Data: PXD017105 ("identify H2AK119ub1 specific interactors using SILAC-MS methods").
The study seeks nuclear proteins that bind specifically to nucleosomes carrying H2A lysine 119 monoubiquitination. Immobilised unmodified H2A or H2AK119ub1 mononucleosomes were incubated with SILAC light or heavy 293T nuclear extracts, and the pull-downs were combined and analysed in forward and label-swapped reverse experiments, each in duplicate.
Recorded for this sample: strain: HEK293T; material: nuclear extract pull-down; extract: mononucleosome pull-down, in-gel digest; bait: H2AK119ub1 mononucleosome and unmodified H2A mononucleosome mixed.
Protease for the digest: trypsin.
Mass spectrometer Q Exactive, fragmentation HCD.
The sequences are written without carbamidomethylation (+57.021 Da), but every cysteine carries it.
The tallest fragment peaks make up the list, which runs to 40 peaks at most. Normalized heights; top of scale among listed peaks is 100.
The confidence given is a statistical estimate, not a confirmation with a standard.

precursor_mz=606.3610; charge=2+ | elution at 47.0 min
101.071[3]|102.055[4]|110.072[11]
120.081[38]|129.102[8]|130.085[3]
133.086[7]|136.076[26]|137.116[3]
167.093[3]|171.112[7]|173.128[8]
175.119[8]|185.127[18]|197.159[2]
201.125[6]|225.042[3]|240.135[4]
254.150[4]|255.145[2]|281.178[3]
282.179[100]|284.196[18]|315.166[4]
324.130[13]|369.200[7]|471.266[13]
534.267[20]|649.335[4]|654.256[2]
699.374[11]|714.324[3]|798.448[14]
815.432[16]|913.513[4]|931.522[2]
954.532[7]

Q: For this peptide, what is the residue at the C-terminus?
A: Arginine, R.

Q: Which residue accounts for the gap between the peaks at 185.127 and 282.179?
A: The observed gap, 97.052, agrees with the residue mass of proline (P), 97.053.

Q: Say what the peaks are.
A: 185.127: y1 +R[Label:13C(6)15N(4)] | 282.179: y2 +P | 815.432: y7 | 171.112: b2 +LG | 284.196: b3 +L | 324.130: internal HAD | 534.267: internal PIHAD | 110.072: imm(H)

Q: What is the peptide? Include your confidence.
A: LGLIPIHADPR[Label:13C(6)15N(4)]
Probability: 0.95

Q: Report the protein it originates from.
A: DNA-directed RNA polymerases I and III subunit RPAC1 (POLR1C, O15160), residues 110 to 120.

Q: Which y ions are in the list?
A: y1, y2 and y7.